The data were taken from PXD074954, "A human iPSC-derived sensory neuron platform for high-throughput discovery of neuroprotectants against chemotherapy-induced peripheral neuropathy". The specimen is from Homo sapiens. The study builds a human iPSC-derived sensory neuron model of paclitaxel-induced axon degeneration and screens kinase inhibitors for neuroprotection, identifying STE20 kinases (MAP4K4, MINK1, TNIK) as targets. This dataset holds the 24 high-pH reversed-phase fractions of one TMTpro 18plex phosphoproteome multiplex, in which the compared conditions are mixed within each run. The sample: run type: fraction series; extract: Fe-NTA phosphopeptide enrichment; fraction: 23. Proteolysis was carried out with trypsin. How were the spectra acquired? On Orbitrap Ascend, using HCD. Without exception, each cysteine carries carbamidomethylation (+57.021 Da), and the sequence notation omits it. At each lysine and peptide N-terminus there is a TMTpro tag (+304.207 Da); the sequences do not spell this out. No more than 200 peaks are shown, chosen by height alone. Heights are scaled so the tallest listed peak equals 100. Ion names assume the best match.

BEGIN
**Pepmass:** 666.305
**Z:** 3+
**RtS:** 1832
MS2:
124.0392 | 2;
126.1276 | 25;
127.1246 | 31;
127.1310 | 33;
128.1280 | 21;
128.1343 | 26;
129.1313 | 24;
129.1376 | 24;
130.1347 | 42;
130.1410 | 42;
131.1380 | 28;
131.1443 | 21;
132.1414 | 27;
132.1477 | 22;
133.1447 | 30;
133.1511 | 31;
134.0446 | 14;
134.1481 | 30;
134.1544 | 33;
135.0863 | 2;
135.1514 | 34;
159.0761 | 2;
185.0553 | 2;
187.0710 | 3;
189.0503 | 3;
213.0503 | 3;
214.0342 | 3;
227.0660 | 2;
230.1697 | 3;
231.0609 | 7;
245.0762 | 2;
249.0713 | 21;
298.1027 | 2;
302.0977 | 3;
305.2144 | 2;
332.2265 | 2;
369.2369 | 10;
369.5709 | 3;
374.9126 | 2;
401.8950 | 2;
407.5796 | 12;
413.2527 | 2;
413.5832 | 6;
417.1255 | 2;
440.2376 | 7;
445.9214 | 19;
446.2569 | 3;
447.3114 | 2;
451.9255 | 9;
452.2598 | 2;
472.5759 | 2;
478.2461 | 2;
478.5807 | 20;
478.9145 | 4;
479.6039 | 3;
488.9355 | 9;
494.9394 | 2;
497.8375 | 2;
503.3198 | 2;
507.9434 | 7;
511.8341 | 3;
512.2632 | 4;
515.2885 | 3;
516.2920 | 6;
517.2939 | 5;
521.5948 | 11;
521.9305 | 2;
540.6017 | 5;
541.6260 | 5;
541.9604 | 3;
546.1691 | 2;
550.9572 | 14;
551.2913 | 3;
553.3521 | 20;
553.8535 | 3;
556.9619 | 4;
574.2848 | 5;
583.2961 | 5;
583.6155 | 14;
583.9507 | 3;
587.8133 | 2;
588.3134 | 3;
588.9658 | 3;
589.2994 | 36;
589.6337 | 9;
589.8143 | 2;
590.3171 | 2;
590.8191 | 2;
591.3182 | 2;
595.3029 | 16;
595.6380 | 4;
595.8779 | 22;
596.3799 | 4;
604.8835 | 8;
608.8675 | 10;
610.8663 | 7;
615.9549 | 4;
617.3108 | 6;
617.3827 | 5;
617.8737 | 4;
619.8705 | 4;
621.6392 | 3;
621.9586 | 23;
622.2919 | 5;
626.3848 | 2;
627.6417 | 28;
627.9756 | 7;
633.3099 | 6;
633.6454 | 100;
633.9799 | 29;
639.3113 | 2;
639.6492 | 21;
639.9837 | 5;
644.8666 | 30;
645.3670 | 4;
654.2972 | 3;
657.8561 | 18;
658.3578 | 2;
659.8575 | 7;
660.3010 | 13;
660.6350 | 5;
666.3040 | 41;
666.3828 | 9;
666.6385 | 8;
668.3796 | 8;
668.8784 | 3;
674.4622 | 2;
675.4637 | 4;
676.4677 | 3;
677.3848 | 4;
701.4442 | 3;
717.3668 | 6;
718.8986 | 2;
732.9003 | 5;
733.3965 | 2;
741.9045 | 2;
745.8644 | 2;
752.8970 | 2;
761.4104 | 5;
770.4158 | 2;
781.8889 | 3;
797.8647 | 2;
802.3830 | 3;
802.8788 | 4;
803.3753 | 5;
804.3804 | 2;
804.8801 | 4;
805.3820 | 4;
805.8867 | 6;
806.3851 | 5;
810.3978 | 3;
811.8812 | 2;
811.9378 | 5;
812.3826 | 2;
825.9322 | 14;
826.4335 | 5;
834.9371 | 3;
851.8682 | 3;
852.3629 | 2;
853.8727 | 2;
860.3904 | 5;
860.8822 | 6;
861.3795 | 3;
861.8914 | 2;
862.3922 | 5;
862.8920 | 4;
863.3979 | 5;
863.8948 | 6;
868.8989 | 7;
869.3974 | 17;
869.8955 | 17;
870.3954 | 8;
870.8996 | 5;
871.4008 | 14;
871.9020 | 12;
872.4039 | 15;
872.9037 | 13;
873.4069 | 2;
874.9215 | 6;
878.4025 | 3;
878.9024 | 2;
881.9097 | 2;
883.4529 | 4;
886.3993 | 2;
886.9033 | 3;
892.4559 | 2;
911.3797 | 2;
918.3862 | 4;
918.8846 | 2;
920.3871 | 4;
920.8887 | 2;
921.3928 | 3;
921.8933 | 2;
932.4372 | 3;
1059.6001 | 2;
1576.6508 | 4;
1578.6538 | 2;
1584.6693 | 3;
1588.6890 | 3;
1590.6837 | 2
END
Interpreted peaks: 126.1276 reporter ion, 127.1246 reporter ion, 127.1310 reporter ion, 128.1280 reporter ion, 128.1343 reporter ion, 129.1313 reporter ion, 129.1376 reporter ion, 130.1347 reporter ion, 130.1410 reporter ion, 131.1380 reporter ion, 131.1443 reporter ion, 132.1414 reporter ion, 132.1477 reporter ion, 133.1447 reporter ion, 133.1511 reporter ion, 134.1481 reporter ion, 134.1544 reporter ion, 135.1514 reporter ion, 231.0609 y2-H2O, 249.0713 y2, 302.0977 int(DEG), 305.2144 intact tag, 417.1255 y4-H2O, 447.3114 b2++, 503.3198 b3-NH3++, 511.8341 b3++, 546.1691 y5-H2O, 553.3521 b4-H3PO4++, 553.8535 b4-H3PO4++ isotope, 610.8663 b5-H3PO4++, 633.6454 prec-H3PO4+++, 633.9799 prec-H3PO4+++ isotope, 659.8575 b5++, 660.3010 prec-H2O+++, 660.6350 prec-H2O+++ isotope, 666.3040 prec+++, 666.6385 prec+++ isotope, 668.3796 b6-H3PO4++, 668.8784 b6-H3PO4++ isotope, 717.3668 b6++, 732.9003 b7-H3PO4++, 733.3965 b7-H3PO4++ isotope, 761.4104 b8-H3PO4++, 781.8889 b7++, 810.3978 b8++, 825.9322 b9-H3PO4++, 826.4335 b9-H3PO4++ isotope, 874.9215 b9++, 883.4529 b10-H3PO4++, 932.4372 b10++
Top candidate: KRET(+79.97)DDEGEDD
Certainty: 99%
Next best: n/a
Mods: phosphorylation on T4
Calculated monoisotopic mass: 1995.8920 Da
Matched intensity: 50%
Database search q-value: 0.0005
Taxon: Homo sapiens